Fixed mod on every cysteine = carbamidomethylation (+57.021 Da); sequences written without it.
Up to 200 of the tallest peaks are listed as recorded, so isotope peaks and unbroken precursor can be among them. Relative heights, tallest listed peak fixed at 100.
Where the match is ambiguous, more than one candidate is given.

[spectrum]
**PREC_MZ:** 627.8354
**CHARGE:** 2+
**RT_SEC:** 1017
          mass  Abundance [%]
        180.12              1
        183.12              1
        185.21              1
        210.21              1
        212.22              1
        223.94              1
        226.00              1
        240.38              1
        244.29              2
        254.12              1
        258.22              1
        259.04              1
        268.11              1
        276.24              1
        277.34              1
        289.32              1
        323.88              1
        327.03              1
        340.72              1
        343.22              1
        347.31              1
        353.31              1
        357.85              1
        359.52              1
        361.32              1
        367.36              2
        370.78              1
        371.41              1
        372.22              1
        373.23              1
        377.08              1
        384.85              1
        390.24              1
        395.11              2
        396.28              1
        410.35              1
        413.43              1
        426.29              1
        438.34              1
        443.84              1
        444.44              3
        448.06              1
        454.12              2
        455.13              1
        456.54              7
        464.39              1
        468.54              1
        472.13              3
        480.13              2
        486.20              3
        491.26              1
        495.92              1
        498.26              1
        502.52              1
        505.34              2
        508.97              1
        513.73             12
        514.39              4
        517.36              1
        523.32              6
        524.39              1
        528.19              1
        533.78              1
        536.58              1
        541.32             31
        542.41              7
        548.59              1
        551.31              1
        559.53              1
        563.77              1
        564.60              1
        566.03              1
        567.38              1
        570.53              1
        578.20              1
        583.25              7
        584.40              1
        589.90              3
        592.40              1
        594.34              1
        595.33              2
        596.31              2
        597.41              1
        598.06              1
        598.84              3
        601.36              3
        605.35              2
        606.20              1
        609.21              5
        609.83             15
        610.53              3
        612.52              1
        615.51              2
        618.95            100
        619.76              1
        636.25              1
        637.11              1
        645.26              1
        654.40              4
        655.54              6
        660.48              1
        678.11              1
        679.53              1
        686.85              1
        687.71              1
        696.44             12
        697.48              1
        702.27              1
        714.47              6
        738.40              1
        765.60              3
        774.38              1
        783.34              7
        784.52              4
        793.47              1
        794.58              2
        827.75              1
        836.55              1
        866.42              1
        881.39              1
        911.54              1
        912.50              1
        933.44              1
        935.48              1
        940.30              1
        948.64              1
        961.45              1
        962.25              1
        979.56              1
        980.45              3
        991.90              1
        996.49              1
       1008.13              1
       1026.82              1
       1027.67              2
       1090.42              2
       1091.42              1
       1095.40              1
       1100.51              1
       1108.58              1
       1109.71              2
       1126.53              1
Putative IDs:
1) EVDKELPPAEK 0.99
Mods: none
Elemental formula: C55H91N13O20
Theoretical neutral mass: 1253.6503 Da
Mass error: +4.7 ppm
Share of listed intensity explained: 59%
Bond coverage: 5 of 10
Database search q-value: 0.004
Taxon: Trypanosoma brucei
Precursor neutral mass: 1253.656 Da
Peak annotations: 456.54: y8 2+; 472.13: b4; 513.73: y9 2+; 523.32: y5-H2O; 524.39: y5-H2O isotope; 541.32: y5; 542.41: y5 isotope; 583.25: b5-H2O; 584.40: b5-H2O isotope; 601.36: b5; 618.95: prec-H2O 2+; 654.40: y6; 696.44: b6-H2O; 697.48: b6-H2O isotope; 714.47: b6; 765.60: y7-H2O; 1090.42: b10-H2O; 1091.42: b10-H2O isotope

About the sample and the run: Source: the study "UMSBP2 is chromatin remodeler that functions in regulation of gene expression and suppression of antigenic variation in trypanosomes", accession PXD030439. Organism: Trypanosoma brucei. Experimental condition: material: cell lysate; treatment: affinity pull-down with TbUMSBP2 bait; extract: high-salt eluate, SDS-PAGE gel band, tryptic digest. Digest: trypsin. The instrument in this experiment was LTQ Orbitrap; ions were fragmented by CID. Fragment tolerance: 0.5 m/z.